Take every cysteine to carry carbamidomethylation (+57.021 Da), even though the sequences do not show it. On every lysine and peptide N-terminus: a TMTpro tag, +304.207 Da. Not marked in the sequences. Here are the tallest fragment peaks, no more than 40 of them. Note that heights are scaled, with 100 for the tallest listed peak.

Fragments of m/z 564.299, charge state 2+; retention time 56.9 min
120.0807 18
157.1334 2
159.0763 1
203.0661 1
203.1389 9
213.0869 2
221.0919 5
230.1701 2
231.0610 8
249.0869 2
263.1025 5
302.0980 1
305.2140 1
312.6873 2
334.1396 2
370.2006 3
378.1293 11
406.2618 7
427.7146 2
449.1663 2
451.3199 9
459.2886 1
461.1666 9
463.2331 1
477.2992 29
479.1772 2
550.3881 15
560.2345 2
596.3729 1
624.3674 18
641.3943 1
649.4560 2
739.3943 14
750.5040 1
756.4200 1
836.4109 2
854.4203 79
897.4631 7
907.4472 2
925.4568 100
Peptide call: TAFDDAIA
Match confidence: 0.99
Modified residues: only the fixed ones
Elemental formula: C44[13C]7H79N9[15N]2O17
Calculated mass: 1126.5831 Da
Intensity explained: 84%
Backbone bonds with an ion: 6 of 7
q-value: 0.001
Measured neutral mass: 1126.583 Da
Peptide ends: one end was not made by the enzyme
Residues the ladder does not order: I7-A8
Fragment matches:
203.1389,y2 +IA
406.2618,b1 +T
477.2992,b2 +A
624.3674,b3 +F
739.3943,b4 +D
854.4203,b5 +D
925.4568,b6 +A
459.2886,b2-H2O
836.4109,b5-H2O
907.4472,b6-H2O
596.3729,a3
897.4631,a6
203.0661,internal-DD-CO
231.0610,internal-DD
263.1025,internal-FD
302.0980,internal-DDA
334.1396,internal-AFD
378.1293,internal-FDD
449.1663,internal-AFDD
120.0807,F immonium
305.2140,whole tag

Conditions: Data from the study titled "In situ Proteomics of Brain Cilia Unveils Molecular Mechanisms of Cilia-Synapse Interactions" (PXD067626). Sample from Mus musculus. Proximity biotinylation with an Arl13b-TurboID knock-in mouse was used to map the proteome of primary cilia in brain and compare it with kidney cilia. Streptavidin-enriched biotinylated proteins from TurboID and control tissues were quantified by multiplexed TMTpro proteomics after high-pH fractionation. Proteolytic enzyme: trypsin. The fragmentation method was HCD.